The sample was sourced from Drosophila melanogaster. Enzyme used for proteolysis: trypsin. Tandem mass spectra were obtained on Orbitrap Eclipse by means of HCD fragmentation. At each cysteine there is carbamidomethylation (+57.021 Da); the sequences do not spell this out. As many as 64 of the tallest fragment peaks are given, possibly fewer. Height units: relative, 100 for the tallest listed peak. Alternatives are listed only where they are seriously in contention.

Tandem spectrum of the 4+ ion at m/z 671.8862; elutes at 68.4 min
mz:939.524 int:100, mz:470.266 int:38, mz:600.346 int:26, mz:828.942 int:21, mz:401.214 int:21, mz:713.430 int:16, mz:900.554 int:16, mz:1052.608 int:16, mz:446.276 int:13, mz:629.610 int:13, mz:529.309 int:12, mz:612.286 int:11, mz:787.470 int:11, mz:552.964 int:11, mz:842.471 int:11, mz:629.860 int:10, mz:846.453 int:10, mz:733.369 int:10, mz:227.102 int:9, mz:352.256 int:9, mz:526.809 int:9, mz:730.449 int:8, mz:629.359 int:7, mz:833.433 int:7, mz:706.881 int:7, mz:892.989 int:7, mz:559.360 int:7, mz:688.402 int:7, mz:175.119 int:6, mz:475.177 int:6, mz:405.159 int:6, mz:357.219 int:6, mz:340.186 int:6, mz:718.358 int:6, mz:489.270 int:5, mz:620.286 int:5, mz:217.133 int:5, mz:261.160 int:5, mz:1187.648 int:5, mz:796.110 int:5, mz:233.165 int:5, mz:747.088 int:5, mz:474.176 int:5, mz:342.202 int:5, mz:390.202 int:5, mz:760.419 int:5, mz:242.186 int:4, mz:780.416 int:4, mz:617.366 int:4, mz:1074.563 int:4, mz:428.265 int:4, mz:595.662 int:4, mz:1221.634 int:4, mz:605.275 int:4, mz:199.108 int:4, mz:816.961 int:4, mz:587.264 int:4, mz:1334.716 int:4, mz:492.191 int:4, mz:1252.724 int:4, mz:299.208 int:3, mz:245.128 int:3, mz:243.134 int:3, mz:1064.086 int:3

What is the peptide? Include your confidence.
  GIKFLEVIKPFCSILPEIAKPER (99%)

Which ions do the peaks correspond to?
175.119	y1
401.214	y3
529.309	y4
600.346	y5
713.430	y6
357.219	y6++
842.471	y7
939.524	y8
470.266	y8++
1052.608	y9
526.809	y9++
1252.724	y11
706.881	y12++
780.416	y13++
828.942	y14++
552.964	y14+++
892.989	y15++
595.662	y15+++
747.088	y19+++
796.110	y20+++
629.359	y21++++
299.208	b3
446.276	b4
559.360	b5
688.402	b6
787.470	b7
900.554	b8
760.419	b13++
816.961	b14++
428.265	b4-H2O
199.108	int(PE-CO)
217.133	int(PF-CO)
227.102	int(PE)
233.165	int(FL-CO)
242.186	int(IK)
243.134	int(LE)
245.128	int(PF)
261.160	int(FL)
340.186	int(LPE)
342.202	int(LEV)
390.202	int(FLE)
405.159	int(PFC)
489.270	int(FLEV)
492.191	int(PFCS)
605.275	int(PFCSI)
718.358	int(PFCSIL)
629.610	y21++++ M+1
629.860	y21++++ M+2